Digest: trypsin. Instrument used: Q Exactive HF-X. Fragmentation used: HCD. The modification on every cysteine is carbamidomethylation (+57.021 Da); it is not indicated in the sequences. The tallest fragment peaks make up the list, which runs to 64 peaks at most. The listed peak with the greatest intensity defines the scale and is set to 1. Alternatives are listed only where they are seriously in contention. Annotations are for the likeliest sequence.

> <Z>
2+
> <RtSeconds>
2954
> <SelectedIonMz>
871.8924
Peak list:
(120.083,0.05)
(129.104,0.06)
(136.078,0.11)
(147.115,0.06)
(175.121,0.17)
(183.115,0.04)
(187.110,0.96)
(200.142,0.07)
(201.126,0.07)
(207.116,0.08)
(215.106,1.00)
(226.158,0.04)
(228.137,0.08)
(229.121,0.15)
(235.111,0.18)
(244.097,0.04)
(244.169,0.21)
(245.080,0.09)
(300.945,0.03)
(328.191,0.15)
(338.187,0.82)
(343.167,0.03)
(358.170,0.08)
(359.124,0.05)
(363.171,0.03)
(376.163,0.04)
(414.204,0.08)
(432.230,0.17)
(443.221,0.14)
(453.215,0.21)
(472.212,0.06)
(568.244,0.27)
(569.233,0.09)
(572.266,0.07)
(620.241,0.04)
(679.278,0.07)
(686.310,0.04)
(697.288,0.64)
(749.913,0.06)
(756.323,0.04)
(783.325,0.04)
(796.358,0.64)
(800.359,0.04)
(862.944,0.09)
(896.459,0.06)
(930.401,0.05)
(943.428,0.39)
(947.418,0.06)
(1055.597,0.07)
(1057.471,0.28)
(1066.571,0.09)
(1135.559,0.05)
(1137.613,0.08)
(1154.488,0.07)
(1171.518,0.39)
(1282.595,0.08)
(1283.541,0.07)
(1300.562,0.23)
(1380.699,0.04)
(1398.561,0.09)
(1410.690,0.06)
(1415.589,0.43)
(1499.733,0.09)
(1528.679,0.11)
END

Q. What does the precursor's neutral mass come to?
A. The expression (m/z − 1.00728) × 2 evaluates to 1741.770 Da.

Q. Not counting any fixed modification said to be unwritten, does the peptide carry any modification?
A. The answer is no.

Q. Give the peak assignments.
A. 175.12 (y1 +R), 338.19 (y2 +Y), 453.22 (y3 +D), 568.24 (y4 +D), 697.29 (y5 +E), 796.36 (y6 +V), 943.43 (y7 +F), 1057.47 (y8 +N), 1171.52 (y9 +N), 1300.56 (y10 +E), 1415.59 (y11 +D), 1528.68 (y12 +L), 215.11 (b2 +DV), 328.19 (b3 +L), 443.22 (b4 +D), 572.27 (b5 +E), 686.31 (b6 +N), 800.36 (b7 +N), 947.42 (b8 +F), 679.28 (y5-H2O), 1154.49 (y9-NH3), 1283.54 (y10-NH3), 1398.56 (y11-NH3), 756.32 (y12-NH3^2+), 783.33 (b7-NH3), 930.40 (b8-NH3), 187.11 (a2), 201.13 (int LD-CO), 229.12 (int LD), 244.10 (int EN), 245.08 (int DE), 359.12 (int DEN), 472.21 (int LDEN), 120.08 (F immonium), 136.08 (Y immonium)

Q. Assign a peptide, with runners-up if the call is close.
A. DVLDENNFVEDDYR
Confidence: 0.99
Next best: -

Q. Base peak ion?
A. Ion b2 is the peak at m/z 215.106: the first 2 residues (DV), charge 1+.

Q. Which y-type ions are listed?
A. y1, y2, y3, y4, y5, y6, y7, y8, y9, y10, y11 and y12.